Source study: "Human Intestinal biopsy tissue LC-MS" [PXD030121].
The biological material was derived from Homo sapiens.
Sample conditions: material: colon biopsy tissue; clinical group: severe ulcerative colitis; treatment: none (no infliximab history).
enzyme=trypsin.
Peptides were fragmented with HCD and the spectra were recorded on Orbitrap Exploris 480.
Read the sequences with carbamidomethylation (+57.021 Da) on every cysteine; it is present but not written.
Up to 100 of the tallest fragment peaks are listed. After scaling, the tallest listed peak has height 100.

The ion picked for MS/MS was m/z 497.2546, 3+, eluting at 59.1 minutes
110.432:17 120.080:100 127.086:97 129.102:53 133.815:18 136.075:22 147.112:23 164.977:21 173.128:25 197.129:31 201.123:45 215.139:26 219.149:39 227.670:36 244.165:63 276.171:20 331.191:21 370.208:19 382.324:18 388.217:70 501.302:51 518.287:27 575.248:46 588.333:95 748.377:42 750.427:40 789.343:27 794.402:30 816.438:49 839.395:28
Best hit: ISMQDVDLSLGSPK
Est. probability: 99%
PTMs: none
Formula: C63H108N16O23S
Bond coverage: 9 of 13
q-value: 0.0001
Protein: Neuroblast differentiation-associated protein AHNAK (AHNAK, Q09666)
Protein positions: 500-513
Neutral mass: 1488.742 Da
Order taken from the database: I1-S2, M3-D5, G11-S12
Peak assignments: 147.112 [y1], 244.165 [y2], 388.217 [y4], 501.302 [y5], 588.333 [y6], 816.438 [y8], 201.123 [b2], 575.248 [b5], 789.343 [b7], 129.102 [y1-H2O], 370.208 [y4-H2O], 173.128 [a2]